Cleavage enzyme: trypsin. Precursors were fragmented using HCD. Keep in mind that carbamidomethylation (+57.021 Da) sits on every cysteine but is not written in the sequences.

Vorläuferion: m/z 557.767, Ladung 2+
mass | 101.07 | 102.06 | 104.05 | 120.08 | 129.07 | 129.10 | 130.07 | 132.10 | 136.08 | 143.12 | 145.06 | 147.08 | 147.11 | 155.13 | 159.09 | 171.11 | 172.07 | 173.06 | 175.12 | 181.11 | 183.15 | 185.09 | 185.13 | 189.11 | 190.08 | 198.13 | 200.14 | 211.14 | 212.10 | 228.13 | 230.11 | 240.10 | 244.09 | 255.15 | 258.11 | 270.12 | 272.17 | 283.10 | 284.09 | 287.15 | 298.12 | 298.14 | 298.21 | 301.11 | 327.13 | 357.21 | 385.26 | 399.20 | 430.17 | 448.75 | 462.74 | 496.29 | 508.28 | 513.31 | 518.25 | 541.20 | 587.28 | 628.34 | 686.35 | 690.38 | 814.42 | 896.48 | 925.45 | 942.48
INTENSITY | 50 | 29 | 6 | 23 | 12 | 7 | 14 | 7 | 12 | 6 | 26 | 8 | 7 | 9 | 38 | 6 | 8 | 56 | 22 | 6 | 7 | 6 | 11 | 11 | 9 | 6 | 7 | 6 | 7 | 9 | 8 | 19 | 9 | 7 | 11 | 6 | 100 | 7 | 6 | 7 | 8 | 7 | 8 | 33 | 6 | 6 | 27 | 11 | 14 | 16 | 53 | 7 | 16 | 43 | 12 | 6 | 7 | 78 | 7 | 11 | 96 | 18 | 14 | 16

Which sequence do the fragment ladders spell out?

The precursor's neutral mass is 1113.519 Da, given m/z 557.767 and charge 2+.

y ladder, read from the C-terminal end, beginning with water plus a proton (19.018):
y1 175.12: +156.10 = R
y2 272.17: +97.05 = P
y3 385.26: +113.09 = L/I
y4 513.31: +128.05 = Q
y5 628.34: +115.03 = D
y6 814.42: +186.08 = W
y7 942.48: +128.06 = Q
Final y -> MH+: 172.05 = possibly D + G

b ladder, starting at 1.007 for a proton, read from the N-terminus:
b 173.06: +172.05 = possibly D + G
b 301.11: +128.05 = Q

These steps get as far as <gap 172.05>QWDQLPR, leaving the gaps open. Mass does not tell L from I, so L stands for either.

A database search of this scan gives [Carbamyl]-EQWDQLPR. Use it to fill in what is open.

[Carbamyl]-E accounts for the 172.05 gap (calc. 172.048).
Total: 1113.520 Da calculated, 1113.519 Da from the precursor.

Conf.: 99%
Ion assignments:
y2: 272.17
y6: 814.42
y5: 628.34
b1: 173.06
y7-H2O++: 462.74
imm Q: 101.07
y4: 513.31
imm W: 159.09
b2: 301.11
imm E: 102.06
y3: 385.26
a1: 145.06
y1: 175.12
y7: 942.48
int(QWD): 430.17
y7-NH3: 925.45
y6-NH3++: 399.20
int(DQ): 244.09
y4-NH3: 496.29
y2-NH3: 255.15
int(LP-CO): 183.15
b2-H2O: 283.10
b2-NH3: 284.09
int(LP): 211.14